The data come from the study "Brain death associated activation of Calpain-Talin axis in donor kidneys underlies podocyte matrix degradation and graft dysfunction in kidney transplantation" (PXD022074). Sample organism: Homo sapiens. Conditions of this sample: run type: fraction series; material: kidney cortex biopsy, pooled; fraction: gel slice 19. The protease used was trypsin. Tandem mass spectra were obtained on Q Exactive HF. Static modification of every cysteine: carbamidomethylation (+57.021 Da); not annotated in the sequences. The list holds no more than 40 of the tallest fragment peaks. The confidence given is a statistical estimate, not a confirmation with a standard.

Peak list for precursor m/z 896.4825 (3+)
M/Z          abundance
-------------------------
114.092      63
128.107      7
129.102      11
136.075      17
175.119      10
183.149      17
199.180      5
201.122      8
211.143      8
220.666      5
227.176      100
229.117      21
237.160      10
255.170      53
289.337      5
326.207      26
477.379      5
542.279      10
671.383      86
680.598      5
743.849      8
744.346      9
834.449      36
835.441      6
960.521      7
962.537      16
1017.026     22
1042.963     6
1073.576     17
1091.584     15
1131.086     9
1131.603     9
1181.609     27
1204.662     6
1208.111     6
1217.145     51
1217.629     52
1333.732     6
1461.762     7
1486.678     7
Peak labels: 175.119 y1 | 671.383 y6 | 834.449 y7 | 962.537 y8 | 1091.584 y9 | 1204.662 y10 | 1333.732 y11 | 1461.762 y12 | 1017.026 y17^2 | 1073.576 y18^2 | 1131.086 y19^2 | 1181.609 y20^2 | 1217.145 y21^2 | 255.170 b2 | 326.207 b3 | 542.279 b5 | 1208.111 y21-18^2 | 237.160 b2-18 | 114.092 a1 | 227.176 a2 | 201.122 int DI-28 | 229.117 int DI | 136.075 Imm-Y
Possible peptides:
1. (ac)-VIATDINESKLQELEKYPGIQTR [moderate]
Measured neutral mass: 2686.426 Da